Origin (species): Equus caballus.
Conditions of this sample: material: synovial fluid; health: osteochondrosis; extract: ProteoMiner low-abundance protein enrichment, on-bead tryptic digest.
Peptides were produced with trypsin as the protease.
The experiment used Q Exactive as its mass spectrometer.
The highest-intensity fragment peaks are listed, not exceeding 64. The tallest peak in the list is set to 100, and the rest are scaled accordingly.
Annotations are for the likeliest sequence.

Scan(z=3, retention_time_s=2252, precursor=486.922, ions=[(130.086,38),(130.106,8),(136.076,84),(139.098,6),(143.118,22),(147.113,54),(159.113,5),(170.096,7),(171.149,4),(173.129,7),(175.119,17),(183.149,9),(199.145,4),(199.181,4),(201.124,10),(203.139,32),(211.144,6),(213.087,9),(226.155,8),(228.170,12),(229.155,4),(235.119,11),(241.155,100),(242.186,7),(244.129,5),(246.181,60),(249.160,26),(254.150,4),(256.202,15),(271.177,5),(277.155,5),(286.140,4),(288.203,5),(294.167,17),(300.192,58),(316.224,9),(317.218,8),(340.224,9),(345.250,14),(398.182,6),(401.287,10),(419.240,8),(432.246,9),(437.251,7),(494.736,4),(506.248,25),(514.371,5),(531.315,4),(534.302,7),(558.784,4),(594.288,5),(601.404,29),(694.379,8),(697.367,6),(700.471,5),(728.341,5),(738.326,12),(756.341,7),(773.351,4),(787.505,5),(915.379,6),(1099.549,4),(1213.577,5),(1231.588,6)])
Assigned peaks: 147.11 [y1 +K], 246.18 [y2 +V], 317.22 [y3 +A], 159.11 [y3++], 432.25 [y4 +D], 531.32 [y5 +V], 694.38 [y6 +Y], 1231.59 [y11], 228.17 [b2 +VK], 1213.58 [b11], 130.09 [y1-NH3], 229.16 [y2-NH3], 300.19 [y3-NH3], 211.14 [b2-NH3], 286.14 [int VDA], 136.08 [imm(Y)]
Top hit: VKDLATVYVDAVK with a calcium ion in place of two protons (+37.947 Da); the site is not settled - 0.90
Precursor neutral mass: 1457.744 Da